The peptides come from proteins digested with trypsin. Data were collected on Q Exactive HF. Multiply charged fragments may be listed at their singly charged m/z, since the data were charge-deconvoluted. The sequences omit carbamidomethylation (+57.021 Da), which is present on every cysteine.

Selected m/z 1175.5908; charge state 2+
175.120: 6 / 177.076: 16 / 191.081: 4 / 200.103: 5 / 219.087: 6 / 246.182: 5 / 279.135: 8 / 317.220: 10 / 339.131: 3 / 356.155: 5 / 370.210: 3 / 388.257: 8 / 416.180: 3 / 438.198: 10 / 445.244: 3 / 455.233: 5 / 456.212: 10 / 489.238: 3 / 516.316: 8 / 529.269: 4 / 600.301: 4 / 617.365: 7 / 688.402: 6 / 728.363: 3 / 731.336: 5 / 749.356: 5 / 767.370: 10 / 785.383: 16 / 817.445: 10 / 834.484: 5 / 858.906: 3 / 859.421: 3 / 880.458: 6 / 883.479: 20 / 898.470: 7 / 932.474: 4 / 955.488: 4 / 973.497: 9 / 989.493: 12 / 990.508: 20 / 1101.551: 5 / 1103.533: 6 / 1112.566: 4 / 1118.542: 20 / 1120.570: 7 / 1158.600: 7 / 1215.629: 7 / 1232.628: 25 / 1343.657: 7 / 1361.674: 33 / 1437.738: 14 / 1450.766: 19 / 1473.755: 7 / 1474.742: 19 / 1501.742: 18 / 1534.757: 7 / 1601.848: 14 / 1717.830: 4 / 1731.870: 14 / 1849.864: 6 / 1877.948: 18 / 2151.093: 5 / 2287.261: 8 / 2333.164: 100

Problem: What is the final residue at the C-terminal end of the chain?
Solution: Residue: lysine (K).

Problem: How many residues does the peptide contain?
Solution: Number of residues: 23.

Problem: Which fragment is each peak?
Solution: 246.182 is y2 +VK, 317.220 is y3 +A, 388.257 is y4 +A, 516.316 is y6 +GA, 617.365 is y7 +T, 688.402 is y8 +A, 817.445 is y9 +E, 932.474 is y10 +D, 989.493 is y11 +G, 1118.542 is y12 +E, 1473.755 is y15 +LEL, 1601.848 is y16 +K, 1877.948 is y18 +FE, 2151.093 is y21 +SSV, 200.103 is b2 +QA, 749.356 is b7, 767.370 is b14^2, 356.155 is b4-H2O, 455.233 is b5-H2O, 456.212 is b5-NH3, 731.336 is b7-H2O, 973.497 is b9-NH3, 1101.551 is b10-H2O, 1215.629 is b11-NH3, 858.906 is b16-NH3^2

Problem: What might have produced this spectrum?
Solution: QASSVFEKLELEGDEATGAAAVK
Conf.: confident, 99%
Other contenders: none close